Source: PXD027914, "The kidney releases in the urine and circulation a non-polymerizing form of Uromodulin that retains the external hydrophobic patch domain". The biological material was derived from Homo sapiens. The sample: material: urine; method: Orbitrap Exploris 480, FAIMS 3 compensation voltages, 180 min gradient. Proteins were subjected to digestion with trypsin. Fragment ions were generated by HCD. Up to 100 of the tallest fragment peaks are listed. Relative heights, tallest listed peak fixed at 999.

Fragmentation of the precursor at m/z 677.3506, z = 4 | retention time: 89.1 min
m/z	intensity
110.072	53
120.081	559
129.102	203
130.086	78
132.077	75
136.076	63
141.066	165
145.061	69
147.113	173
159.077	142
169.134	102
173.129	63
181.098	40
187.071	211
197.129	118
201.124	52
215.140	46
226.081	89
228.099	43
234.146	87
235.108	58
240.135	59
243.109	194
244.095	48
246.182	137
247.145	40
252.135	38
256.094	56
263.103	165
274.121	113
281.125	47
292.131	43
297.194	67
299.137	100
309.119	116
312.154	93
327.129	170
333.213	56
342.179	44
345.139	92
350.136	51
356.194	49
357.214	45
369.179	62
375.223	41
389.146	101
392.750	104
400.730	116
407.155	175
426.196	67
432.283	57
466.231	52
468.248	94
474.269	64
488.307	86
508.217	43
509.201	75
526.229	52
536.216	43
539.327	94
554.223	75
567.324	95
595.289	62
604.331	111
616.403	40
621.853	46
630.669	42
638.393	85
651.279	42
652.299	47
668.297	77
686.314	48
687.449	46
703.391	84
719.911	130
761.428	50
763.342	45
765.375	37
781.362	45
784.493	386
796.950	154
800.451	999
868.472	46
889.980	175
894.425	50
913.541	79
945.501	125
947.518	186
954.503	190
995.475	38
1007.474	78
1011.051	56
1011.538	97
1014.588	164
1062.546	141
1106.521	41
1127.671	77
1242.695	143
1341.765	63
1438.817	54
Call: ADGTVNQIEGEATPVN(-17.03)LTEPAKLEVK (fair, 70%)
Explained peaks: [(147.113, "y1 +K"), (246.182, "y2 +V"), (375.223, "y3 +E"), (488.307, "y4 +L"), (616.403, "y5 +K"), (687.449, "y6 +A"), (784.493, "y7 +P"), (392.750, "y7++"), (913.541, "y8 +E"), (1014.588, "y9 +T"), (1127.671, "y10 +L"), (474.269, "y13+++ +PVN(-17.03)"), (761.428, "y14++ +T"), (796.950, "y15++ +A"), (889.980, "y17++ +GE"), (954.503, "y18++ +E"), (1011.051, "y19++ +I"), (187.071, "b2 +AD"), (244.095, "b3 +G"), (345.139, "b4 +T"), (686.314, "b7 +VNQ"), (129.102, "y1-H2O"), (130.086, "y1-NH3"), (357.214, "y3-H2O"), (604.331, "y11-NH3++"), (945.501, "y18-H2O++"), (226.081, "b3-H2O"), (327.129, "b4-H2O"), (426.196, "b5-H2O"), (668.297, "b7-H2O"), (159.077, "a2"), (297.194, "int(PAK)"), (312.154, "int(N(-17.03)LT)"), (342.179, "int(VNQ)"), (356.194, "int(NQI)")]